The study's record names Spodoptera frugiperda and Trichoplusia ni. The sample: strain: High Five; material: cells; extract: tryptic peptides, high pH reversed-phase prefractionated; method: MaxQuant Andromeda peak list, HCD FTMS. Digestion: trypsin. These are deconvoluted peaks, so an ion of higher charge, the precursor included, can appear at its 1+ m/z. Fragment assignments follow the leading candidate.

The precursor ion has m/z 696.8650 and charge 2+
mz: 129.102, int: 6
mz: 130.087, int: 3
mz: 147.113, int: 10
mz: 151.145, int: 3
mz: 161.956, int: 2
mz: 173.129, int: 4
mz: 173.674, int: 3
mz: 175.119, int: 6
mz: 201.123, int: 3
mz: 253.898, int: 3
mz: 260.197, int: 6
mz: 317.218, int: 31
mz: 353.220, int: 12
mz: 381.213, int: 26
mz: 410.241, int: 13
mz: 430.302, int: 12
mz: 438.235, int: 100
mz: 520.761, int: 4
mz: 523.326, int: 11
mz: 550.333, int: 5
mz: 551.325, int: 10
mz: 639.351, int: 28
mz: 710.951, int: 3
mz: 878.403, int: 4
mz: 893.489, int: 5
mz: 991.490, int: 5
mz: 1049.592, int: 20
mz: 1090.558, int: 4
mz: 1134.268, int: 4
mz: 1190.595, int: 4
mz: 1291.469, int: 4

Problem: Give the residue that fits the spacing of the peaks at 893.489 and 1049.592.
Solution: The observed gap, 156.103, agrees with the residue mass of arginine (R), 156.101.

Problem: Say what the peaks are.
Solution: 639.351 (y10^2) | 1049.592 (y8) | 175.119 (y1) | 893.489 (y7) | 991.490 (b8) | 1090.558 (b9) | 878.403 (b7) | 201.123 (a2)

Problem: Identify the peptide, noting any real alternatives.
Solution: DLDRTNYIVQR (99%)

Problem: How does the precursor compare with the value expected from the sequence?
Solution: Theoretical m/z = 696.8651, thus error = -0.2 ppm.

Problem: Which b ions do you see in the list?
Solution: b7, b8 and b9.

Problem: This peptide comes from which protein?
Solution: aldehyde dehydrogenase (NAD(+)) (LOC113503573, A0A7E5WMP6, Trichoplusia ni), residues 444 to 454.

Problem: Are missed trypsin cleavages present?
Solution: 1, on the C-terminal side of R4.